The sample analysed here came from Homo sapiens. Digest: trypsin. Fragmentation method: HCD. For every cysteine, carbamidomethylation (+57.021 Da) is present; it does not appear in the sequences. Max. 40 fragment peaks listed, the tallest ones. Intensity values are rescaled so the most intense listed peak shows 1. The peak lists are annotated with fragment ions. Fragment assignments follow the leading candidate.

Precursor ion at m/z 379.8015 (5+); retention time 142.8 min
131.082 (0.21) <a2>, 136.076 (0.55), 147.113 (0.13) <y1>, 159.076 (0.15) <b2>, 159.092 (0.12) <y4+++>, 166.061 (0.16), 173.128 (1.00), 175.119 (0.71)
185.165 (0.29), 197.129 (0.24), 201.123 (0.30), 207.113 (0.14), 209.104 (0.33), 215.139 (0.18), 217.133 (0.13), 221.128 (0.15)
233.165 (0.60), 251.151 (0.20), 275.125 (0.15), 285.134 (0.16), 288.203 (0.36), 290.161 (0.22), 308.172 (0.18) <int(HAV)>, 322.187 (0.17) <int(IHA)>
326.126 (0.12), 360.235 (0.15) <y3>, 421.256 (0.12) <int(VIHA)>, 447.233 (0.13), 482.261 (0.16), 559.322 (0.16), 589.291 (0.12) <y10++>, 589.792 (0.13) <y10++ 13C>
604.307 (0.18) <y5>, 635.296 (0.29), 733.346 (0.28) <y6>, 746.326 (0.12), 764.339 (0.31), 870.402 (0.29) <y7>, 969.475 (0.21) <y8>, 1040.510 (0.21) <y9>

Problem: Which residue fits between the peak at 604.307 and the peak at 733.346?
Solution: Spacing 129.039 -> glutamate (E), residue mass 129.043.

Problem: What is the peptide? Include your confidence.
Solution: GTFSLVIHAVHEEDRGK
Posterior probability: 0.99
Other candidates: n/a

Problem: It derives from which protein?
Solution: Myosin light chain kinase, smooth muscle (MYLK, Q15746), residues 87 to 103.

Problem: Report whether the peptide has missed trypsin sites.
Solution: 1 altogether: after R15.

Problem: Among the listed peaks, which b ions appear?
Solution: b2.